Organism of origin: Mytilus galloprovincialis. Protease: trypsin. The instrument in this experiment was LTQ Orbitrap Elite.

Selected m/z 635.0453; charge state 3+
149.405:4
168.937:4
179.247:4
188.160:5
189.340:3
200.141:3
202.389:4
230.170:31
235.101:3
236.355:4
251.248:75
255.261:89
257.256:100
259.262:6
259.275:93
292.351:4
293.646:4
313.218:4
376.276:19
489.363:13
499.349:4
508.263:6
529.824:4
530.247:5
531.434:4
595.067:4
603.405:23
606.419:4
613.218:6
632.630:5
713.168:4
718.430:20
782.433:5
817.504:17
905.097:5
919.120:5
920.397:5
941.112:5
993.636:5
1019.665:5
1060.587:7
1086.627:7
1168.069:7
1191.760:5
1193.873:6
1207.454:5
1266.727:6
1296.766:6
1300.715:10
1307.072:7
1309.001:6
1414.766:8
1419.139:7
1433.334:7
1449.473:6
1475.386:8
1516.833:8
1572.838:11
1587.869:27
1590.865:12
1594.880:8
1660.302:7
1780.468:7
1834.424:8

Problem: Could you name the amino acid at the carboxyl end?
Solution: Lysine, K.

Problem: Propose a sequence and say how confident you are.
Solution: (tmt)-K(tmt)QQNEVDNLK(tmt) [0.99]

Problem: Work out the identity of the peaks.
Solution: 230.170 whole tag, 376.276 y1, 489.363 y2, 603.405 y3, 718.430 y4, 817.504 y5, 1060.587 y7, 1086.627 b5, 1300.715 b7, 1414.766 b8

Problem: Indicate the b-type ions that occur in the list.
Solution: b5, b7 and b8.

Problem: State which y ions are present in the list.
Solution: y1, y2, y3, y4, y5 and y7.

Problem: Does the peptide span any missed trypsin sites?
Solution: The number of missed sites is 1: after K1.